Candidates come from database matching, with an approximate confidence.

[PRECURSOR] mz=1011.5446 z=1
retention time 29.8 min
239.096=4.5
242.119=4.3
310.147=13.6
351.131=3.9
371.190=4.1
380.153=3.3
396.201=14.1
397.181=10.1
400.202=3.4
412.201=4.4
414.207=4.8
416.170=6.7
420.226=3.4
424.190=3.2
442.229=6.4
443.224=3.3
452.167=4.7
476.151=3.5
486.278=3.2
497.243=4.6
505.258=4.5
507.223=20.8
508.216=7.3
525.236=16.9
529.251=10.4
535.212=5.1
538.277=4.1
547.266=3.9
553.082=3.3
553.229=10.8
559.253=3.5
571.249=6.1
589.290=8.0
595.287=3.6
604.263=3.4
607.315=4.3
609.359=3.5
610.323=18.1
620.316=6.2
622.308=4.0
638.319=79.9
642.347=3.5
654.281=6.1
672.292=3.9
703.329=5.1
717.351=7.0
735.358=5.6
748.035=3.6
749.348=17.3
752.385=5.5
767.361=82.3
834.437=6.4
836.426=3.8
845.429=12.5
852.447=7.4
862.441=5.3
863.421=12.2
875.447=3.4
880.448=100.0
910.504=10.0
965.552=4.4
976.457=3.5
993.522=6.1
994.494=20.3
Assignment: THASQIELL
Assignment confidence: 99%
Modifications: none
Matched intensity: 66%
Bonds covered: 7 of 8
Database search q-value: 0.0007
Protein: MAD2L1-binding protein (MAD2L1BP, Q15013)
Location: 26-34
Neutral mass: 1010.537 Da
Peak identities: 910.504 (y8), 310.147 (b3 +THA), 397.181 (b4 +S), 525.236 (b5 +Q), 638.319 (b6 +I), 767.361 (b7 +E), 880.448 (b8 +L), 507.223 (b5-H2O), 508.216 (b5-NH3), 620.316 (b6-H2O), 749.348 (b7-H2O), 862.441 (b8-H2O), 863.421 (b8-NH3), 497.243 (a5), 610.323 (a6), 852.447 (a8), 993.522 (precursor-H2O), 994.494 (precursor-NH3), 371.190 (internal-QIE), 424.190 (internal-HASQ)

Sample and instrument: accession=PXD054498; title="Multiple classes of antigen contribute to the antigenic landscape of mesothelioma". The specimen is from Homo sapiens. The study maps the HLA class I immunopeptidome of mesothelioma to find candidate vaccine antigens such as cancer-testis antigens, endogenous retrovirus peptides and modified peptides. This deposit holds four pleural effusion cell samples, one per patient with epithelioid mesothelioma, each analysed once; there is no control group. Peptides analyzed as is, no protease digest. MS used: Bruker Daltonics timsTOF series.